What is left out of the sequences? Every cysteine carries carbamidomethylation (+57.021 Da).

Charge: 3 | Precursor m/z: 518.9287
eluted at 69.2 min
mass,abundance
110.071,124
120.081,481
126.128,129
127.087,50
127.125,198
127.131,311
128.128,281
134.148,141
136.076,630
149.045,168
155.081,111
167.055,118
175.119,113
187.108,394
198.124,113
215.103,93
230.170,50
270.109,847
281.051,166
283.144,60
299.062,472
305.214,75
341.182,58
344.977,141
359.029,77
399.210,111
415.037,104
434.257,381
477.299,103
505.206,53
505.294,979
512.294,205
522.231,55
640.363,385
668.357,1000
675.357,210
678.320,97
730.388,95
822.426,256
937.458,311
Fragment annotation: imm. F (120.081), imm. Y (136.076), y1 (175.119), y3-NH3 (505.206), y3 (522.231), y5 (678.320), b6 (730.388)
Assignment: VYRVPDFGVW[Dioxidation]ER (low)
Precursor neutral mass: 1553.764 Da

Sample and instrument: Organisms in this study: Acyrthosiphon pisum and Mus musculus. Sample conditions: material: tissue membrane protein fraction (pooled TMT mix of six tissues); tmt channels: kidney, heart, brain, liver, brown adipose tissue, white adipose tissue (2 replicates each), tissue mixture; extract: SDC-ACE enriched de-palmitoylated peptides; method: TMTpro labelling, high pH RP fractionation, Orbitrap Exploris 480, HCD; fraction: high pH fraction 02. Enzyme used for proteolysis: trypsin. Fragment ions were generated by HCD.